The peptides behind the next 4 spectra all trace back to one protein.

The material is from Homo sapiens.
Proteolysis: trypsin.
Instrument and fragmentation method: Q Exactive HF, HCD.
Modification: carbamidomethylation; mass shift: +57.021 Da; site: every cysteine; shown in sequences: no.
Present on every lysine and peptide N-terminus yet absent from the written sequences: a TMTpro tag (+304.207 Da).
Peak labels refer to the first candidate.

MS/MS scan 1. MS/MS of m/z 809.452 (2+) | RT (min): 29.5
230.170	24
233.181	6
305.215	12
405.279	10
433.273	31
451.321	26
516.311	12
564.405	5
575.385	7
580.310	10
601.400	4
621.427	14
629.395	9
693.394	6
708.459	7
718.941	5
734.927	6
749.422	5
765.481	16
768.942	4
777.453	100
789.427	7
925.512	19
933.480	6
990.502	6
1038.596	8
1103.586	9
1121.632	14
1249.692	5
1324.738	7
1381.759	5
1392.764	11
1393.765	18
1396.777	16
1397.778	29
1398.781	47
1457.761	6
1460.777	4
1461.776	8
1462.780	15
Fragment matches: 451.321 (y1), 564.405 (y2), 621.427 (y3), 708.459 (y4), 765.481 (y5), 925.512 (y6), 1038.596 (y7), 433.273 (b1), 580.310 (b2), 693.394 (b3), 1121.632 (y8-CH4SO), 516.311 (b2-CH4SO), 629.395 (b3-CH4SO), 789.427 (b4-CH4SO), 933.480 (b6-CH4SO), 990.502 (b7-CH4SO), 1103.586 (b8-CH4SO), 405.279 (a1), 777.453 (p-CH4SO++), 305.215 (intact tag)
Proposed peptides:
- QM(ox)ICGSGLK, 0.99

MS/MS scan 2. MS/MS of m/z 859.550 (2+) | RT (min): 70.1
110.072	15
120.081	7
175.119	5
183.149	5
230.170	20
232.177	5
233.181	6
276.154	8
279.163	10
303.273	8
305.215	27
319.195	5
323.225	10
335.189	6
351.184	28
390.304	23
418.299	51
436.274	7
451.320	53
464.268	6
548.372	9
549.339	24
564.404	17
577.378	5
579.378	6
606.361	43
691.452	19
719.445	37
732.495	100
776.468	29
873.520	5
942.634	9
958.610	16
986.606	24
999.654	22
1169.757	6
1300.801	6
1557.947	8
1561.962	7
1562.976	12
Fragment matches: 451.320 (y1), 564.404 (y2), 732.495 (y4), 942.634 (y6), 999.654 (y7), 1169.757 (y9), 1300.801 (y10), 418.299 (b1), 549.339 (b2), 606.361 (b3), 719.445 (b4), 776.468 (b5), 873.520 (b6), 986.606 (b7), 390.304 (a1), 691.452 (a4), 958.610 (a7), 305.215 (intact tag)
Proposed peptides:
- IMGIGPIPAIK, 0.99

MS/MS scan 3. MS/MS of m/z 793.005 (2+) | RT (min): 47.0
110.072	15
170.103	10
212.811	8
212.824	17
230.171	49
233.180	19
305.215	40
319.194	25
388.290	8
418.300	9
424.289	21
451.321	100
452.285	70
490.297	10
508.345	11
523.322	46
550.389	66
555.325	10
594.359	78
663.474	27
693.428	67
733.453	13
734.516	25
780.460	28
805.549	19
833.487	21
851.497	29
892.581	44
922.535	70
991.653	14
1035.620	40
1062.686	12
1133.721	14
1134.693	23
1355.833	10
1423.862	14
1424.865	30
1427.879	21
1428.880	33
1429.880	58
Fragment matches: 451.321 (y1), 550.389 (y2), 663.474 (y3), 734.516 (y4), 805.549 (y5), 892.581 (y6), 991.653 (y7), 1062.686 (y8), 1133.721 (y9), 452.285 (b1), 523.322 (b2), 594.359 (b3), 693.428 (b4), 780.460 (b5), 851.497 (b6), 922.535 (b7), 1035.620 (b8), 1134.693 (b9), 833.487 (b6-H2O), 424.289 (a1), 305.215 (intact tag)
Proposed peptides:
- FAAVSAAIVK, 0.99

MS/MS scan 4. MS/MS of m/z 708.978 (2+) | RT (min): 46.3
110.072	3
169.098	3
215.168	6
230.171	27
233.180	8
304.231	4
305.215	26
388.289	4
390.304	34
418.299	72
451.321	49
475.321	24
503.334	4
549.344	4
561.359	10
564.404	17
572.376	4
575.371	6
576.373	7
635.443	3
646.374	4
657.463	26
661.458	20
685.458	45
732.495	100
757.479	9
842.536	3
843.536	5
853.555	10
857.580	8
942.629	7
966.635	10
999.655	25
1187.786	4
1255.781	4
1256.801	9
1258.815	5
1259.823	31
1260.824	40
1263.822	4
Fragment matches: 451.321 (y1), 564.404 (y2), 635.443 (y3), 732.495 (y4), 942.629 (y6), 999.655 (y7), 418.299 (b1), 475.321 (b2), 572.376 (b3), 685.458 (b4), 853.555 (b6), 966.635 (b7), 390.304 (a1), 657.463 (a4), 169.098 (int. PA), 305.215 (intact tag)
Proposed peptides:
- IGPIPAIK, 0.99

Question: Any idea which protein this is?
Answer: Acetyl-CoA acetyltransferase, cytosolic (ACAT2, Q9BWD1).

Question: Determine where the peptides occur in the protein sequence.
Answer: QMICGSGLK (89-97), IMGIGPIPAIK (292-302), IGPIPAIK (295-302), FAAVSAAIVK (324-333).

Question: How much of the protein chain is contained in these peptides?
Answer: 8% (30 of 397 residues).